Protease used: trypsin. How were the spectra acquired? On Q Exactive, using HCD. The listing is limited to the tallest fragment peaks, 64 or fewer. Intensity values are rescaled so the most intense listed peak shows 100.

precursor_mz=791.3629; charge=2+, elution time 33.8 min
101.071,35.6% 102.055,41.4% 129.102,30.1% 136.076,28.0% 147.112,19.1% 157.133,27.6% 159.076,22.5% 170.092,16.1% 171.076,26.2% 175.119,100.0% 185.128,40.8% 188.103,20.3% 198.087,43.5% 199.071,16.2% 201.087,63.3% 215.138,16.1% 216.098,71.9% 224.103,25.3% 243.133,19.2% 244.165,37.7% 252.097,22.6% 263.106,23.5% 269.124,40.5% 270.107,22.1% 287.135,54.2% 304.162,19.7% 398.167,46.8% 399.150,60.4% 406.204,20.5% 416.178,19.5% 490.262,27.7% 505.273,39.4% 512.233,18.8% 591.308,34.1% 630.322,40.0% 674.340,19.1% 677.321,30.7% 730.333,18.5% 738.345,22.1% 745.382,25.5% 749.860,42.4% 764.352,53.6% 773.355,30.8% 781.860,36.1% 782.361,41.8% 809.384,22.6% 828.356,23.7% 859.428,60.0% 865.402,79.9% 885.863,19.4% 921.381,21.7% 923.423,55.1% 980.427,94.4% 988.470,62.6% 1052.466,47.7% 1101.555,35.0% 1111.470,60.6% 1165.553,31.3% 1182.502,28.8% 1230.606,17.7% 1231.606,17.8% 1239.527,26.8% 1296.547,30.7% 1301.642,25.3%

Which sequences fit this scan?
- LATGGAMDTSGDVSGSR (firm)

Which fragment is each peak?
175.119 [y1]; 980.427 [y10]; 865.402 [y9]; 1111.470 [y11]; 764.352 [y8]; 782.361 [prec-18(2+)]; 185.128 [b2]; 505.273 [y5]; 1296.547 [y14]; 677.321 [y7]; 1182.502 [y12]; 157.133 [a2]; 1239.527 [y13]; 406.204 [y4]
Looks chimeric with: QSAELENAM(+15.99)TSVER (2+), giving 216.098 [b2]; 287.135 [b3]; 304.162 [y2]; 416.178 [b4]; 490.262 [y4]; 591.308 [y5]; 738.345 [y6]; 809.384 [y7]; 923.423 [y8]; 1052.466 [y9]; 1165.553 [y10]